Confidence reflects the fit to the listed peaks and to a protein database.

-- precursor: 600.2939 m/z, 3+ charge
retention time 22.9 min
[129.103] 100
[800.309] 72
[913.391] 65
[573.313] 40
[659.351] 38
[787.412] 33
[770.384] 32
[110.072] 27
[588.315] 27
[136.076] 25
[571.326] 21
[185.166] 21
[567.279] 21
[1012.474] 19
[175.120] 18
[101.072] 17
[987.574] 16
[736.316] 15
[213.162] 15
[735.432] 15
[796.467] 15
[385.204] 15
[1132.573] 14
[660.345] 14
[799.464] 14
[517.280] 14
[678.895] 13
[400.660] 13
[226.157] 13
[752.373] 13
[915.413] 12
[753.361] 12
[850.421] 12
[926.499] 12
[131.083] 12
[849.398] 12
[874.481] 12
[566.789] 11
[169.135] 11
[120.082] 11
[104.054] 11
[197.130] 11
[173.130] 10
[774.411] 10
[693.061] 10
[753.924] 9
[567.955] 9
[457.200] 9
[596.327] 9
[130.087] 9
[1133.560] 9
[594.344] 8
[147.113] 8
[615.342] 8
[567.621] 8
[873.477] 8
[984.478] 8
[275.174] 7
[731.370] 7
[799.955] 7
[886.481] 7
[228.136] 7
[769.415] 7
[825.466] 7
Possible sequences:
  MRSYM(+15.99)DLVQAANQQK [60%]
  M(+15.99)RSYMDLVQAANQQK [40%]
The fragments leave the site open.
Protein match: L-serine dehydratase (DEACI_0848, A0A8S0VY86)
Marked peaks under the best match:
[129.103] 100 [y1-18]
[800.309] 72 [b6]
[913.391] 65 [b7]
[573.313] 40 [n/a]
[659.351] 38 [y6]
[787.412] 33 [y7]
[770.384] 32 [y7-17]
[110.072] 27 [n/a]
[588.315] 27 [y5]
[136.076] 25 [Y immonium]
[571.326] 21 [n/a]
[185.166] 21 [n/a]
[567.279] 21 [n/a]
[1012.474] 19 [b8]
[175.120] 18 [n/a]
[101.072] 17 [Q immonium]
[987.574] 16 [n/a]
[736.316] 15 [b6-64]
[213.162] 15 [n/a]
[735.432] 15 [n/a]
[796.467] 15 [n/a]
[385.204] 15 [n/a]
[1132.573] 14 [n/a]
[660.345] 14 [n/a]
[799.464] 14 [n/a]
[517.280] 14 [y4]
[678.895] 13 [n/a]
[400.660] 13 [b6(2+)]
[226.157] 13 [n/a]
[752.373] 13 [n/a]
[915.413] 12 [n/a]
[753.361] 12 [n/a]
[850.421] 12 [n/a]
[926.499] 12 [n/a]
[131.083] 12 [n/a]
[849.398] 12 [b7-64]
[874.481] 12 [n/a]
[566.789] 11 [n/a]
[169.135] 11 [n/a]
[120.082] 11 [n/a]
[104.054] 11 [M immonium]
[197.130] 11 [n/a]
[173.130] 10 [n/a]
[774.411] 10 [n/a]
[693.061] 10 [n/a]
[753.924] 9 [n/a]
[567.955] 9 [n/a]
[457.200] 9 [b7(2+)]
[596.327] 9 [n/a]
[130.087] 9 [y1-17]
[1133.560] 9 [n/a]
[594.344] 8 [n/a]
[147.113] 8 [y1]
[615.342] 8 [n/a]
[567.621] 8 [n/a]
[873.477] 8 [n/a]
[984.478] 8 [a8]
[275.174] 7 [y2]
[731.370] 7 [n/a]
[799.955] 7 [n/a]
[886.481] 7 [y8]
[228.136] 7 [n/a]
[769.415] 7 [n/a]
[825.466] 7 [n/a]

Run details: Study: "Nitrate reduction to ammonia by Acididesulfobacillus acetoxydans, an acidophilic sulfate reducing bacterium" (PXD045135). Sample origin: Acididesulfobacillus acetoxydans. Sample details: strain: DSM 29876; material: cells; medium: anoxic basal medium with glycerol and yeast extract; time: mid-exponential phase; treatment: sulfate as electron acceptor (20 mM sulfate). Proteolysis was carried out with trypsin. Note that the data were acquired on Orbitrap Exploris 480 with HCD fragmentation.